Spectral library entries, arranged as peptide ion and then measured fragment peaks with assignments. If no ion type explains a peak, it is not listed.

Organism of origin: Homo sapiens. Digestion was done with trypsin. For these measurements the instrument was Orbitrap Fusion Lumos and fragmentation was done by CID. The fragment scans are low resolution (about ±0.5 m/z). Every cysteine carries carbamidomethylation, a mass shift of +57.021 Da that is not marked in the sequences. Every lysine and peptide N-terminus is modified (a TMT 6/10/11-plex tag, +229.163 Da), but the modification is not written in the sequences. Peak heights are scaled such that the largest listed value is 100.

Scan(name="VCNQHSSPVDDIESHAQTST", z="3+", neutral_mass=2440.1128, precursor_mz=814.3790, peaks=[(712.32, 100, "b(17)+++"), (745.98, 71, "b(18)+++"), (677.59, 48, "b(10)++"), (731.30, 43, "y(7) or b(4)"), (735.11, 42, "b(11)++"), (774.96, 39, "b(19)+++"), (478.34, 34, "b(6)++"), (669.69, 31, "b(16)+++"), (1067.93, 28, "b(17)++"), (521.97, 25, "b(7)++"), (791.85, 18, "b(12)++"), (620.08, 17, "b(9)++"), (1399.57, 16, "y(13)"), (959.27, 16, "b(15)-H2O++ or b(15)-NH3++"), (434.66, 14, "b(5)++"), (899.71, 13, "b(14)++"), (890.81, 12, "b(14)-NH3++ or b(14)-H2O++"), (855.78, 12, "y(16)++ or b(13)++"), (1042.40, 11, "b(7)"), (700.44, 11, "y(13)++"), (645.73, 11, "b(15)+++ or y(18)-H2O+++")])
Certainty: 99%

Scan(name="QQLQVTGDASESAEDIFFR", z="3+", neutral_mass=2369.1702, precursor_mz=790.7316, peaks=[(469.24, 100, "y(3)"), (826.43, 76, "y(6)"), (586.00, 63, "b(9)++"), (1098.95, 58, "b(18)++"), (827.45, 51, "y(6) iso1"), (895.39, 43, "b(15)++"), (322.20, 39, "y(2)"), (728.59, 35, "b(12)-H2O++"), (470.24, 34, "y(3) iso1"), (984.46, 34, "y(8)"), (737.70, 32, "b(12)++"), (685.02, 30, "b(11)-H2O++ or y(12)-H2O++"), (727.42, 29, "b(4)"), (897.44, 28, "y(7)"), (951.37, 27, "b(16)++"), (697.34, 26, "y(5)"), (629.63, 25, "b(10)++"), (464.48, 24, "b(6)++"), (550.48, 22, "b(8)++"), (837.72, 21, "b(14)++"), (1024.89, 17, "b(17)++"), (1170.56, 17, "b(9)"), (582.34, 17, "y(4)"), (620.55, 15, "b(10)-H2O++"), (599.36, 15, "b(3)"), (1099.58, 15, "b(8)"), (927.51, 14, "b(6)")])
Certainty: 99%

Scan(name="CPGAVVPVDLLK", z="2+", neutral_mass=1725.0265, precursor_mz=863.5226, peaks=[(913.58, 100, "y(6)"), (602.45, 96, "y(3)"), (813.40, 84, "b(6)"), (390.18, 73, "b(1)"), (1336.93, 64, "y(11)"), (714.38, 56, "b(5)"), (603.43, 41, "y(3) iso1"), (1124.58, 33, "b(9)"), (715.35, 33, "b(5) iso1"), (362.18, 28, "a(1)"), (615.28, 27, "b(4)"), (376.26, 27, "y(1)"), (1012.67, 24, "y(7)"), (391.15, 21, "b(1) iso1"), (489.28, 15, "y(2)"), (717.50, 15, "y(4)"), (1111.68, 15, "y(8)")])
Certainty: 99%

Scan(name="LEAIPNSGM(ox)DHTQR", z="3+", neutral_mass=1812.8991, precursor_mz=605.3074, peaks=[(656.41, 100, "y(5) or b(4)"), (579.83, 74, "y(10)++ or b(9)++"), (543.35, 29, "b(3)"), (570.92, 22, "b(9)-H2O++ or y(10)-H2O++"), (599.39, 19, "precursor-H2O+++"), (820.44, 17, "b(13)++"), (474.26, 11, "y(8)++"), (541.25, 9, "y(4)"), (705.83, 8, "b(11)++"), (404.24, 8, "y(3)")])
Certainty: 99%